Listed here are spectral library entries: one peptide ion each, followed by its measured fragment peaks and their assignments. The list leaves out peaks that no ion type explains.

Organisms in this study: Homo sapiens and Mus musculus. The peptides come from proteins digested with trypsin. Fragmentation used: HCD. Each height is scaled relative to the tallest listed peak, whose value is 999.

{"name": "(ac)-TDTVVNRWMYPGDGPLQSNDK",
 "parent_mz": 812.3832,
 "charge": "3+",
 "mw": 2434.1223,
 "mz_array": [1127.532,136.076,564.269,1145.539,1308.604,858.426,129.102,1280.606,342.129,988.971,1030.479,828.421,159.091,1014.495,441.197,147.112,463.216,1117.542,360.139,173.128,645.799,270.108,1290.601,939.440,973.458,1109.524,241.082,459.203,591.273,155.081,130.086,1038.503,201.123,555.264],
 "intensity_array": [999,807,730,709,563,390,326,307,302,298,293,287,281,267,194,190,174,160,150,141,139,132,132,126,125,115,106,104,98,92,88,86,82,76],
 "ann": ["y11","imm(Y)","y11 2+","b9","b10","y8","y1-H2O","a10","b3-H2O","y17 2+","y10","b7","imm(W)","b8","b4-H2O","y1","y4","a9","b3","internal TV-CO","y12 2+","internal PGD","y12","y16 2+","y9","y11-H2O","b2-H2O","b4","y5","internal PG","y1-NH3","y18 2+","internal TV","y11-H2O 2+"]}
Conf.: almost certain, 99%

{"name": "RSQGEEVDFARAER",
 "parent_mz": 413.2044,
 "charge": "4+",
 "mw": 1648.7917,
 "mz_array": [432.720,546.775,175.119,482.254,120.081,429.221,537.770,244.141,558.264,372.197,687.312,659.309,301.672],
 "intensity_array": [999,858,780,619,501,381,340,302,254,209,171,164,158],
 "ann": ["y7 2+","y9 2+","y1","y8 2+","imm(F)","b4","y9-H2O 2+","b2","b5","b3","b6","a6","y5 2+"]}
Conf.: almost certain, 98%

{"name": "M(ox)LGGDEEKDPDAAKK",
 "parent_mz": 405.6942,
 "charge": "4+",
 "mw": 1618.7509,
 "mz_array": [129.102,315.184,209.144,233.132,346.245,147.113,417.283,306.179,275.208,532.310,130.086,629.360,436.746,261.126,230.076,389.696,427.739,744.377,556.780],
 "intensity_array": [999,670,523,486,367,338,312,208,202,145,142,136,129,127,122,118,105,99,97],
 "ann": ["y1-H2O","y6 2+","y4 2+","a2","y3","y1","y4","y6-H2O 2+","y2","y5","y1-NH3","y6","y8 2+","b2","internal GGD","parent-CH4SO 4+","y8-H2O 2+","y7","y10-H2O 2+"]}
Conf.: almost certain, 99%

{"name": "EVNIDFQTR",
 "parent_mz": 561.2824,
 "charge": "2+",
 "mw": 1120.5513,
 "mz_array": [666.320,893.448,201.123,551.294,779.406,325.149,200.139,343.160,211.108,120.081,229.117,175.118,404.225,876.423,276.168,228.134],
 "intensity_array": [999,787,656,426,312,282,183,173,171,163,127,107,89,81,64,48],
 "ann": ["y5","y7","a2","y4","y6","b3-H2O","internal NI-CO","b3","b2-H2O","imm(F)","b2","y1","y3","y7-NH3","y2","internal NI"]}
Conf.: almost certain, 99%

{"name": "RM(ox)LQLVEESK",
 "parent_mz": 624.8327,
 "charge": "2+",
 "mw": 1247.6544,
 "mz_array": [592.834,129.102,234.145,147.113,1015.519,886.474,130.086,757.441,615.824,345.177,658.372,1038.557,363.187,693.437,616.316,216.135,492.233,1102.560,591.301,474.218,545.287,1084.551,112.087,329.693],
 "intensity_array": [999,343,280,277,164,139,127,101,100,99,98,83,82,77,75,67,66,60,46,35,33,31,31,30],
 "ann": ["parent-CH4SO 2+","y1-H2O","y2","y1","b8","b7","y1-NH3","b6","parent-H2O 2+","y3-H2O","b5","b9-CH4SO","y3","b6-CH4SO","parent-NH3 2+","y2-H2O","y4","b9","y5","y4-H2O","b4","b9-H2O","imm(R-NH3)","b5 2+"]}
Conf.: almost certain, 99%